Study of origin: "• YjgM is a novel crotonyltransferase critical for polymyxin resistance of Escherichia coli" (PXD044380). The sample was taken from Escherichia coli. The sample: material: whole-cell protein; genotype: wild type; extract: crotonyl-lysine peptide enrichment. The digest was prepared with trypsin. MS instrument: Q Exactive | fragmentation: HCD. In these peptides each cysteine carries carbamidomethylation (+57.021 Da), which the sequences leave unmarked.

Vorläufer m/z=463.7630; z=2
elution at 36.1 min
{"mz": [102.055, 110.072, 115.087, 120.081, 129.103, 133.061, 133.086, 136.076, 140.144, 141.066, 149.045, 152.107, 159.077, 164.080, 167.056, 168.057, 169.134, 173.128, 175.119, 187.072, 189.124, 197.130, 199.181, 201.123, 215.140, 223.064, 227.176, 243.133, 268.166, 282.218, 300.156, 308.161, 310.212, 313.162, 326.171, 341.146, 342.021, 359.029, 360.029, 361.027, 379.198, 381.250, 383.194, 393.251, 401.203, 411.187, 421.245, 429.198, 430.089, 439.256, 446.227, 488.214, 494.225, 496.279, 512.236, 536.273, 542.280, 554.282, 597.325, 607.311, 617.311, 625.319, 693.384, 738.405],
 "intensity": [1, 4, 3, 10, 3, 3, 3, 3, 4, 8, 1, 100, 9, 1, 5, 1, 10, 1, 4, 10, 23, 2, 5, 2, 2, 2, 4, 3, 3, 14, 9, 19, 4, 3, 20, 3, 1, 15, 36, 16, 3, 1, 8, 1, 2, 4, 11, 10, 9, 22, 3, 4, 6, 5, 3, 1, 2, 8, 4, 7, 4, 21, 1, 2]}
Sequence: ADLEK(+68.03)ILG (98%)
Mass error: -0.6 ppm
Explained intensity: 21%
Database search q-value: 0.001
Source protein: Adenylate kinase (adk, P69442)
Species: Escherichia coli
Observed mass: 925.511 Da
Ions assigned: {"189.124": "y2", "625.319": "b5", "187.072": "b2", "429.198": "b4", "300.156": "b3", "159.077": "a2", "607.311": "b5-H2O", "411.187": "b4-H2O", "597.325": "a5", "313.162": "b5++", "401.203": "a4", "738.405": "b6", "102.055": "imm(E)"}